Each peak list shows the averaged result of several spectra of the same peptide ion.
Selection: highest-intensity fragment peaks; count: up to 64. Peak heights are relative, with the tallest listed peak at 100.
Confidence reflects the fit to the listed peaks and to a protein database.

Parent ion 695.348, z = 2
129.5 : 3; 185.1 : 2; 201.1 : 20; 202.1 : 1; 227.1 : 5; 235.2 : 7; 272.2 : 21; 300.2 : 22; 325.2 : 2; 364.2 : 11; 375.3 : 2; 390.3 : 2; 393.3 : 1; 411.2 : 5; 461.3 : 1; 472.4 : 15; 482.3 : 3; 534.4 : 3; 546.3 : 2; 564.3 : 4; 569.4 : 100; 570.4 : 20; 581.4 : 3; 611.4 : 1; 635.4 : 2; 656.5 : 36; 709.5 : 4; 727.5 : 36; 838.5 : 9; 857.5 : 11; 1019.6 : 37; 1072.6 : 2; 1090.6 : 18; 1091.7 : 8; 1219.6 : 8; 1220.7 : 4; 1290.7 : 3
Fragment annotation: y3 +EVK = 375.3; y4 +P = 472.4; y5 +P = 569.4; y6 +S = 656.5; y7 +A = 727.5; y7++ = 364.2; y9 +YE = 1019.6; y10 +A = 1090.6; y11 +E = 1219.6; y12 +A = 1290.7; b3 +VAE = 300.2; b5 +AY = 534.4; y7-H2O = 709.5; y8-H2O = 838.5; y10-H2O = 1072.6; a3 = 272.2; y5 M+1 = 570.4; y10 M+1 = 1091.7; y11 M+1 = 1220.7
Peptide matches: {"VAEAYEASPPEVK": "confident"}
Modifications: none; Monoisotopic mass: 1388.6824 Da; Matched intensity: 83%; Bonds covered: 10 of 12; Residues the ladder does not order: E11-K13

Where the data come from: Sampled organism(s): Zea mays. Fragmentation was done with HCD. Fragment m/z values are accurate only to about 0.5.